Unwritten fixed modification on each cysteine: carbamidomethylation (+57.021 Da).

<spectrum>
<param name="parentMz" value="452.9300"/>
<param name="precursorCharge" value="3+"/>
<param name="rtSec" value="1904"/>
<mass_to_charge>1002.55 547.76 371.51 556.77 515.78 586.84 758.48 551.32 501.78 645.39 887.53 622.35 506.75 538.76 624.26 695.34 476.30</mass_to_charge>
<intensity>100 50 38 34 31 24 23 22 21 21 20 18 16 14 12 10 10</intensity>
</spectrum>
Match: LAAVDELEQLKK, probability 99%
Modifications: none
Elemental formula: C60H105N15O20
Monoisotopic mass: 1355.7660 Da
Mass error: +1.6 ppm
Bond coverage: 7 of 11
Measured neutral mass: 1355.768 Da
Fragment annotation: {"645.39": "y5", "758.48": "y6", "887.53": "y7", "1002.55": "y8", "501.78": "y8(2+)", "551.32": "y9(2+)", "586.84": "y10(2+)", "622.35": "y11(2+)"}

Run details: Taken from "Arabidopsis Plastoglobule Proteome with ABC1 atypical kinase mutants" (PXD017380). The sample was sourced from Arabidopsis thaliana. Sample details: strain: Col-0; time: 2.5 weeks growth; medium: soil, 16 hour photoperiod. Protease used: trypsin. Data were collected on Q Exactive.